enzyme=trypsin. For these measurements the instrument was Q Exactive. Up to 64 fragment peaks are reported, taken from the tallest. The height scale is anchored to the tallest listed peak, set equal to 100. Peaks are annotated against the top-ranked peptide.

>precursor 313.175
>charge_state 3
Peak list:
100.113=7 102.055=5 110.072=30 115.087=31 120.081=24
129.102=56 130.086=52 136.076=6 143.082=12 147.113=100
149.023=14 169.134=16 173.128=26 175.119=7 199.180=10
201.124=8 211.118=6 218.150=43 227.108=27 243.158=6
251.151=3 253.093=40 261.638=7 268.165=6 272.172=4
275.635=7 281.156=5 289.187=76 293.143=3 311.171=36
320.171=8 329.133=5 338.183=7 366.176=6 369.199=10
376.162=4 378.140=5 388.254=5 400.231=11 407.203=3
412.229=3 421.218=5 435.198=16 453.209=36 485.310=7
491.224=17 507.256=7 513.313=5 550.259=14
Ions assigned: 147.113 [y1 +K], 218.150 [y2 +A], 289.187 [y3 +A], 388.254 [y4 +V], 485.310 [y5 +P], 243.158 [y5++], 369.199 [y7++ +HD], 201.124 [b2 +SI], 338.183 [b3 +H], 453.209 [b4 +D], 227.108 [b4++], 550.259 [b5 +P], 275.635 [b5++], 129.102 [y1-H2O], 130.086 [y1-NH3], 320.171 [b3-H2O], 435.198 [b4-H2O], 173.128 [a2], 115.087 [int(AA-CO)], 143.082 [int(AA)], 251.151 [int(IH)], 253.093 [int(HD)], 268.165 [int(PVA)], 366.176 [int(IHD)], 110.072 [H immonium]
Proposed peptide: SIHDPVAAK
ID confidence: 99%
PTMs: none
Monoisotopic mass: 936.5029 Da
Backbone bonds with an ion: 7 of 8
Precursor neutral mass: 936.503 Da